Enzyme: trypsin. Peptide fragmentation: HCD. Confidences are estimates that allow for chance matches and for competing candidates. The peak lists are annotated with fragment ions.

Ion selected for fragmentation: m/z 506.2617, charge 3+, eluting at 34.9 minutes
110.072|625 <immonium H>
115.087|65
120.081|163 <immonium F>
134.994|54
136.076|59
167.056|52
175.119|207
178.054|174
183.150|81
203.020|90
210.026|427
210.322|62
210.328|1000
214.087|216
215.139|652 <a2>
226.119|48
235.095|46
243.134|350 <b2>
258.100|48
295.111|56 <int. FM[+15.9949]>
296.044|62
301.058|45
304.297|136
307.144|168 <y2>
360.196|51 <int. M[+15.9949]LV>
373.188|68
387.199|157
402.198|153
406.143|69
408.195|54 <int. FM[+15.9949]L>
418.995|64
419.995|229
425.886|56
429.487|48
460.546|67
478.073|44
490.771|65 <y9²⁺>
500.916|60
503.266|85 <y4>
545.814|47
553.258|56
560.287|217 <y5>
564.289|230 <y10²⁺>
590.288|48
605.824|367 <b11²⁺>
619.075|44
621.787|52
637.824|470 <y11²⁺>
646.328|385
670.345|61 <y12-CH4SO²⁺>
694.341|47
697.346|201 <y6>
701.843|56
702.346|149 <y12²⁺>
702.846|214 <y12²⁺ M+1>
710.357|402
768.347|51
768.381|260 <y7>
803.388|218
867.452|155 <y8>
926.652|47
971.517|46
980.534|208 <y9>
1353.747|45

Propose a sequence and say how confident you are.
- LEFM[+15.9949]LVAHGPVC[+57.0215]K - secure

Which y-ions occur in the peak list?
y2, y4, y5, y6, y7, y8, y9, y10, y11 and y12.

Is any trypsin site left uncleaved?
No missed sites.